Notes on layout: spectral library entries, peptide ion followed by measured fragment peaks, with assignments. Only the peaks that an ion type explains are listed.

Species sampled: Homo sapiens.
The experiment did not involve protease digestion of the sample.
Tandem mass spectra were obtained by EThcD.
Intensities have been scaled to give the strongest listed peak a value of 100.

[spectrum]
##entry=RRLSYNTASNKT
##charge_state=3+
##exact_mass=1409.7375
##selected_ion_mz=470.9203
mz	abundance %	ion
330.236	61	c2
442.316	25	c3-H
443.322	80	c3
504.255	20	z5
533.788	32	c9²⁺
590.813	100	c10²⁺
605.297	32	z6
654.861	68	c11²⁺
719.339	25	z7
807.457	61	c6
908.509	65	c7
969.448	49	z9
979.552	19	c8
1066.571	56	c9
1082.520	47	z10
1238.621	37	z11
Estimated probability: 99%

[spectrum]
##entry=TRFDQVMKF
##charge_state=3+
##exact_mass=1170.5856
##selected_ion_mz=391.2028
mz	abundance %	ion
120.082	11	imm F
258.159	12	b2
262.645	10	y4²⁺
275.185	35	c2
422.255	33	c3
425.227	39	y3
512.275	100	c8²⁺
520.258	17	b4
524.297	18	y4
527.270	12	y8-NH3²⁺
537.279	63	c4
636.336	33	z5
648.317	18	b5
665.339	56	c5
751.369	19	z6
764.414	35	c6
767.381	10	y6
895.458	36	c7
898.430	47	z7
914.449	18	y7
1023.537	14	c8
Estimated probability: 99%

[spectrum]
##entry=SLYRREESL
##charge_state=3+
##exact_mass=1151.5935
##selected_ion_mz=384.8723
mz	abundance %	ion
132.101	5	y1
136.075	7	imm Y
173.129	20	a2
201.124	10	b2
219.132	2	y2
347.212	65	c5²⁺
364.187	4	b3
381.213	4	c3
387.205	14	z6²⁺
395.214	5	y6²⁺
411.733	100	c6²⁺
467.741	17	b7²⁺
476.255	74	c7²⁺
476.751	77	y7²⁺
502.254	10	b8-H2O²⁺
511.256	44	b8²⁺
519.770	78	c8²⁺
525.271	2	z8²⁺
533.289	8	y8²⁺
537.314	55	c4
617.300	40	z5
633.314	3	y5
693.413	15	c5
773.404	44	z6
789.429	6	y6
805.432	3	b6
822.459	40	c6
936.475	18	z7
937.477	21	z7+H
951.498	13	c7
1038.536	7	c8
1049.547	3	z8
Estimated probability: 99%

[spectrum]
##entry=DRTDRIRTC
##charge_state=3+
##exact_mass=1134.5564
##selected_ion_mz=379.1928
mz	abundance %	ion
289.162	37	c2
340.849	11	y8³⁺
373.512	6	precursor-NH3³⁺
390.210	100	c3
465.763	16	c7²⁺
505.236	50	c4
516.287	18	c8²⁺
632.339	13	z5
661.338	19	c5
747.365	33	z6
763.390	6	y6
774.422	66	c6
848.414	20	z7
930.516	6	c7
1004.509	9	z8
1005.521	33	z8+H
Estimated probability: 99%